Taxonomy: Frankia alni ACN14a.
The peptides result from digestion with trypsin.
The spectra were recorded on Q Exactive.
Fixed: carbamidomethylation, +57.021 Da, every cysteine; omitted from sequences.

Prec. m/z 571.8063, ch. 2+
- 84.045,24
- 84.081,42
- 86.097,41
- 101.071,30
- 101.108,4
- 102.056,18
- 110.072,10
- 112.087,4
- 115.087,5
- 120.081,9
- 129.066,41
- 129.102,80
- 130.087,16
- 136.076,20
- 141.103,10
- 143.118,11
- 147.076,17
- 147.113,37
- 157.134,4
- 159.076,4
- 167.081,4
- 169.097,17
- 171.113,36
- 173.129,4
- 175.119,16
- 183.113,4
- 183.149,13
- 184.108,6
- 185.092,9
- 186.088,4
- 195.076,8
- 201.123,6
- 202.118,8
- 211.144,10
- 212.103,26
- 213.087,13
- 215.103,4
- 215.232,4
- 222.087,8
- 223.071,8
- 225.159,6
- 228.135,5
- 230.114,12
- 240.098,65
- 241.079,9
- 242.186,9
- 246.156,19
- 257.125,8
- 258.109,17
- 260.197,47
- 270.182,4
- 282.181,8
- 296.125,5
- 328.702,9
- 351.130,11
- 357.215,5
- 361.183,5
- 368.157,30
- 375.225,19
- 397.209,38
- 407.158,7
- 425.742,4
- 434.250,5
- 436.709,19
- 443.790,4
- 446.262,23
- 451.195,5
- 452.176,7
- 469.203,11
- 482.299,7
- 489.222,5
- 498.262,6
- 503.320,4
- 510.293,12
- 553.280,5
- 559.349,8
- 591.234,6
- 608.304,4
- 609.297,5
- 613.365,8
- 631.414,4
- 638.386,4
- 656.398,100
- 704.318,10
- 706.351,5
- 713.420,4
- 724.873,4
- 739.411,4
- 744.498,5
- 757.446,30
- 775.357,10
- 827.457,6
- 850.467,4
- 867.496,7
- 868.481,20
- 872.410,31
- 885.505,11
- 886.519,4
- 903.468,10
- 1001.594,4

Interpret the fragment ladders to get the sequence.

For the precursor at m/z 571.8063 in charge state 2+, the neutral mass is 1141.598 Da.

y series (read from the C-terminus; start 19.018, water plus a proton):
y1 147.113: +128.095 = K
y2 260.197: +113.084 = L/I
y3 375.225: +115.028 = D
y4 446.262: +71.037 = A
y5 559.349: +113.087 = L/I
y6 656.398: +97.049 = P
y7 757.446: +101.048 = T
y8 885.505: +128.059 = Q
Mass difference, last y ion to MH+: 257.10 = a gap (could be A + W, or C(+57.02) + P, or E + Q, in either order)

So far the sequence reads [gap 257.10]QTPLADLK, with masses in place of the unread parts. Read L as L or I.

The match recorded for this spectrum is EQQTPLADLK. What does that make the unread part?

The gap of 257.10 is EQ, calculated 257.101.
Calculated mass 1141.598 Da; observed 1141.598 Da.

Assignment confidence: secure
Fragment annotation:
mz,ion
84.045,imm E-H2O
84.081,imm K-NH3
86.097,imm L/I
101.071,imm Q
101.108,imm K
102.056,a1
129.102,y1-H2O
130.087,y1-NH3
147.113,y1
230.114,a2
240.098,b2-H2O
241.079,b2-NH3
242.186,y2-H2O
258.109,b2
260.197,y2
282.181,internal PLA
328.702,y6++
357.215,y3-H2O
368.157,b3-H2O
375.225,y3
397.209,internal PLAD
434.250,y8-H2O++
446.262,y4
469.203,b4-H2O
510.293,internal PLADL
559.349,y5
638.386,y6-H2O
656.398,y6
757.446,y7
867.496,y8-H2O
868.481,y8-NH3
885.505,y8